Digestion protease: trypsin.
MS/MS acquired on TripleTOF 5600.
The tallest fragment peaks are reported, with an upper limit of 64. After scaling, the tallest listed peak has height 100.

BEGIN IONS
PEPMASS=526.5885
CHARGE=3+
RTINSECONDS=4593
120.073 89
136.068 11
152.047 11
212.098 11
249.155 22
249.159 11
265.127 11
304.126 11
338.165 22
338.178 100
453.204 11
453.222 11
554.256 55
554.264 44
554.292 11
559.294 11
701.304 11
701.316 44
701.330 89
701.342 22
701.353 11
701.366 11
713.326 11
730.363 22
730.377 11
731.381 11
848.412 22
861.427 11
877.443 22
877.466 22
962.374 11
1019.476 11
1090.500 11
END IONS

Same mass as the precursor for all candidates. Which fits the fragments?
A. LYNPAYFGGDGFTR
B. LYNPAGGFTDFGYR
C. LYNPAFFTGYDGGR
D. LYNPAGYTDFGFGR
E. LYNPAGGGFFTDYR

Candidate E: LYNPAGGGFFTDYR. Ion types: b and y; matched: 3 for A, 5 for B, 3 for C, 3 for D and 8 for E.

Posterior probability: 99%
Annotated peaks: 249.159 = a2, 338.178 = y2, 453.204 = y3, 453.222 = y7++, 554.256 = y4, 559.294 = b5, 701.330 = y5, 713.326 = b8-NH3, 730.363 = b8, 848.412 = y6, 1019.476 = y9, 1090.500 = y10